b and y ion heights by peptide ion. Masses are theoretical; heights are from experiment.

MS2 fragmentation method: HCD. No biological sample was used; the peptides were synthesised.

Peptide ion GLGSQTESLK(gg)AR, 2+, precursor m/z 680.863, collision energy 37
171.113 -> I=0.23 b2
175.119 -> I=0.16 y1
228.134 -> I=0.11 b3
246.156 -> I=0.17 y2
315.166 -> I=0.05 b4
488.294 -> I=0.27 y3
558.288 -> I=0.01 b10^2+
601.378 -> I=0.19 y4
688.410 -> I=0.71 y5
817.453 -> I=0.60 y6
918.500 -> I=1.00 y7
1046.559 -> I=0.23 y8
1115.569 -> I=0.02 b10
1133.591 -> I=0.09 y9
1190.612 -> I=0.26 y10

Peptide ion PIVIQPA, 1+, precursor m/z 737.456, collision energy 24
187.108 -> I=0.05 y2
211.144 -> I=0.02 b2
310.213 -> I=0.11 b3
315.166 -> I=0.09 y3
423.297 -> I=0.08 b4
428.250 -> I=0.04 y4
551.355 -> I=1.00 b5
648.408 -> I=0.02 b6

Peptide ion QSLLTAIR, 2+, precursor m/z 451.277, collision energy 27
175.119 -> I=0.06 y1
216.098 -> I=0.05 b2
287.190 -> I=0.02 y5^2+
288.203 -> I=0.04 y2
329.182 -> I=0.03 b3
359.240 -> I=0.15 y3
442.266 -> I=1.00 b4
460.288 -> I=0.48 y4
573.372 -> I=0.25 y5
686.456 -> I=0.17 y6
773.488 -> I=0.07 y7

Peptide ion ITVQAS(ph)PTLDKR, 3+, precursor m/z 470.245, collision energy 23
175.119 -> I=0.05 y1
215.139 -> I=0.37 b2
303.214 -> I=0.14 y2
365.216 -> I=0.11 y6^2+
418.241 -> I=0.04 y3
448.716 -> I=0.03 y7^2+
484.234 -> I=0.09 y8^2+
548.263 -> I=0.09 y9^2+
597.798 -> I=1.00 y10^2+
648.321 -> I=0.78 y11^2+
729.425 -> I=0.41 y6
967.461 -> I=0.04 y8

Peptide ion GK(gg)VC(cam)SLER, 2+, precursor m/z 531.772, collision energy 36
175.119 -> I=0.16 y1
300.167 -> I=0.11 b2
304.162 -> I=0.05 y2
399.235 -> I=0.06 b3
417.246 -> I=0.05 y3
503.261 -> I=0.05 y7^2+
504.278 -> I=0.17 y4
646.298 -> I=0.03 b5
664.308 -> I=0.71 y5
763.377 -> I=1.00 y6

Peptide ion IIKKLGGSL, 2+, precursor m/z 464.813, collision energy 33
132.102 -> I=0.07 y1
219.134 -> I=0.05 y2
227.175 -> I=0.09 b2
242.186 -> I=0.04 b4^2+
351.729 -> I=0.06 y7^2+
399.266 -> I=0.02 b8^2+
408.271 -> I=0.20 y8^2+
446.261 -> I=0.07 y5
483.365 -> I=0.04 b4
574.356 -> I=0.25 y6
596.449 -> I=0.02 b5
702.451 -> I=1.00 y7
710.492 -> I=0.01 b7
797.524 -> I=0.05 b8
815.535 -> I=0.27 y8

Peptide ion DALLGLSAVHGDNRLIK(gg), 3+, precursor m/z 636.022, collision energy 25
187.071 -> I=0.11 b2
261.156 -> I=0.02 y1
300.155 -> I=0.28 b3
413.239 -> I=0.05 b4
470.261 -> I=0.02 b5
533.791 -> I=0.03 y8^2+
583.325 -> I=0.02 y9^2+
618.844 -> I=0.03 y10^2+
662.360 -> I=0.11 y11^2+
718.902 -> I=0.10 y12^2+
747.413 -> I=1.00 y13^2+
757.468 -> I=0.02 y5
803.955 -> I=0.59 y14^2+
860.497 -> I=0.11 y15^2+
929.516 -> I=0.03 y7
1066.575 -> I=0.03 y8

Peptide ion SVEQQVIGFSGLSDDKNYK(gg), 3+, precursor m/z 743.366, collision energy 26
187.108 -> I=0.65 b2
261.156 -> I=0.44 y1
316.150 -> I=0.20 b3
424.219 -> I=0.19 y2
444.209 -> I=0.14 b4
448.709 -> I=0.02 y6^2+
492.225 -> I=0.13 y7^2+
538.262 -> I=0.09 y3
548.767 -> I=0.07 y8^2+
572.267 -> I=0.23 b5
577.278 -> I=0.12 y9^2+
620.794 -> I=0.21 y10^2+
666.357 -> I=0.12 y4
671.336 -> I=0.29 b6
694.328 -> I=0.20 y11^2+
722.839 -> I=0.85 y12^2+
779.381 -> I=1.00 y13^2+
781.384 -> I=0.19 y5
784.420 -> I=0.15 b7
828.915 -> I=0.43 y14^2+
841.441 -> I=0.10 b8
892.944 -> I=0.36 y15^2+
896.411 -> I=0.32 y6
956.974 -> I=0.25 y16^2+
983.443 -> I=0.84 y7
988.510 -> I=0.05 b9
1021.495 -> I=0.61 y17^2+
1075.542 -> I=0.03 b10
1096.527 -> I=0.10 y8
1132.563 -> I=0.06 b11
1153.548 -> I=0.26 y9
1240.580 -> I=0.24 y10
1387.649 -> I=0.05 y11
1444.670 -> I=0.22 y12
1557.754 -> I=0.08 y13
1656.823 -> I=0.03 y14

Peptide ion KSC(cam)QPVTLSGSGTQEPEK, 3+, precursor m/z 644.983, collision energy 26
147.113 -> I=0.09 y1
301.142 -> I=0.15 b5^2+
350.676 -> I=0.15 b6^2+
373.208 -> I=0.52 y3
394.693 -> I=0.04 y7^2+
401.200 -> I=0.54 b7^2+
438.209 -> I=0.15 y8^2+
466.720 -> I=0.13 y9^2+
502.251 -> I=0.17 y4
504.223 -> I=0.48 b4
510.236 -> I=0.20 y10^2+
529.769 -> I=0.04 b10^2+
566.778 -> I=0.07 y11^2+
573.285 -> I=0.07 b11^2+
617.302 -> I=0.11 y12^2+
630.309 -> I=0.15 y5
700.345 -> I=0.54 b6
715.362 -> I=0.04 y14^2+
731.357 -> I=0.33 y6
788.378 -> I=0.65 y7
801.392 -> I=0.74 b7
875.411 -> I=0.43 y8
914.476 -> I=0.74 b8
932.432 -> I=1.00 y9
1019.464 -> I=0.91 y10
1058.530 -> I=0.09 b10
1132.548 -> I=0.15 y11
1233.596 -> I=0.17 y12

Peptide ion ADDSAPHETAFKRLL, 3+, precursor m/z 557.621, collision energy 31
132.102 -> I=0.05 y1
187.071 -> I=0.26 b2
302.098 -> I=0.11 b3
389.130 -> I=0.05 b4
401.287 -> I=0.03 y3
424.771 -> I=0.02 y7^2+
460.167 -> I=0.02 b5
529.382 -> I=0.02 y4
557.822 -> I=0.37 y9^2+
606.348 -> I=1.00 y10^2+
641.867 -> I=0.17 y11^2+
676.450 -> I=0.04 y5
685.383 -> I=0.37 y12^2+
742.896 -> I=0.64 y13^2+
747.488 -> I=0.04 y6
800.410 -> I=0.34 y14^2+
848.535 -> I=0.10 y7
977.578 -> I=0.10 y8
1114.637 -> I=0.03 y9
1211.690 -> I=0.03 y10

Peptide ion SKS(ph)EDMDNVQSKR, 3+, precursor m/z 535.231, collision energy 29
175.119 -> I=0.12 y1
216.134 -> I=0.59 b2
259.656 -> I=0.08 y4^2+
309.190 -> I=0.17 y5^2+
366.212 -> I=0.36 y6^2+
390.246 -> I=0.39 y3
489.245 -> I=0.23 y8^2+
518.305 -> I=1.00 y4
546.759 -> I=0.15 y9^2+
611.280 -> I=0.34 y10^2+
617.373 -> I=0.24 y5
627.202 -> I=0.05 b5
731.416 -> I=0.17 y6
846.443 -> I=0.13 y7
873.270 -> I=0.06 b7
987.312 -> I=0.12 b8

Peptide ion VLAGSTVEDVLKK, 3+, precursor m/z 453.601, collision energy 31
147.113 -> I=0.40 y1
213.160 -> I=0.49 b2
275.208 -> I=0.26 y2
284.197 -> I=0.04 b3
301.697 -> I=0.02 y5^2+
341.218 -> I=0.03 b4
366.219 -> I=0.02 y6^2+
388.292 -> I=0.16 y3
415.753 -> I=0.07 y7^2+
466.277 -> I=0.19 y8^2+
487.360 -> I=0.17 y4
509.793 -> I=0.30 y9^2+
529.298 -> I=0.14 b6
538.303 -> I=0.47 y10^2+
573.822 -> I=1.00 y11^2+
602.387 -> I=0.27 y5
630.364 -> I=0.24 y12^2+
731.430 -> I=0.73 y6
830.498 -> I=0.39 y7
872.436 -> I=0.02 b9
931.546 -> I=0.21 y8
1018.578 -> I=0.09 y9
1075.599 -> I=0.20 y10
1146.636 -> I=0.04 y11

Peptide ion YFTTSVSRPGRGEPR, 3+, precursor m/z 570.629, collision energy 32
175.119 -> I=0.14 y1
272.172 -> I=1.00 y2
311.139 -> I=0.21 b2
384.709 -> I=0.06 y7^2+
412.187 -> I=0.04 b3
458.236 -> I=0.03 y4
506.276 -> I=0.03 y9^2+
555.810 -> I=0.06 y10^2+
599.326 -> I=0.13 y11^2+
626.825 -> I=0.03 b11^2+
649.850 -> I=0.22 y12^2+
655.336 -> I=0.02 b12^2+
671.358 -> I=0.01 y6
700.374 -> I=0.76 y13^2+
719.857 -> I=0.89 b13^2+
768.384 -> I=0.03 b14^2+
773.908 -> I=0.24 y14^2+
942.468 -> I=0.02 b8